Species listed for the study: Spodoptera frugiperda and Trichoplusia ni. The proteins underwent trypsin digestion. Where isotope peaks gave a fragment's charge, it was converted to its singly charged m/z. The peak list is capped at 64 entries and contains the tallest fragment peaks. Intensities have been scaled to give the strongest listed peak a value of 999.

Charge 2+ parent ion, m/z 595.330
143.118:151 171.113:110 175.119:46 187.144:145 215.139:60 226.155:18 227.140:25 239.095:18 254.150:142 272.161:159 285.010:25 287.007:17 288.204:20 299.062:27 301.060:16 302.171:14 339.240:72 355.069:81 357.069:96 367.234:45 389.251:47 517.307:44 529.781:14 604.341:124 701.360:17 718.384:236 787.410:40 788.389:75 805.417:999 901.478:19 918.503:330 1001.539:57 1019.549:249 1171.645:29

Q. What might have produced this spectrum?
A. GLTLSNSQTIR
Confidence: 0.99

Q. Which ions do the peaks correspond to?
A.
- y(1)+ +R, 175.119
- y(2)+ +I, 288.204
- y(3)+ +T, 389.251
- y(4)+ +Q, 517.307
- y(5)+ +S, 604.341
- y(6)+ +N, 718.384
- y(7)+ +S, 805.417
- y(8)+ +L, 918.503
- y(9)+ +T, 1019.549
- b(2)+ +GL, 171.113
- b(3)+ +T, 272.161
- y(6)-NH3+, 701.360
- y(7)-H2O+, 787.410
- y(7)-NH3+, 788.389
- y(8)-NH3+, 901.478
- y(9)-H2O+, 1001.539
- b(3)-H2O+, 254.150
- b(4)-H2O+, 367.234
- a(2)+, 143.118
- internal LT-CO, 187.144
- internal LT, 215.139
- internal TLS, 302.171

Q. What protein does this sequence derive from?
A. Ubiquitin carboxyl-terminal hydrolase (SFRICE_002402, A0A2H1VAA4, Spodoptera frugiperda), residues 126 to 136 (not unique: other genes encoding it, 2).

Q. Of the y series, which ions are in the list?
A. y1, y2, y3, y4, y5, y6, y7, y8 and y9.

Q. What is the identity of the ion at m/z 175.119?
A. m/z 175.119 represents y(1)+, namely the last residue (R), charge 1+.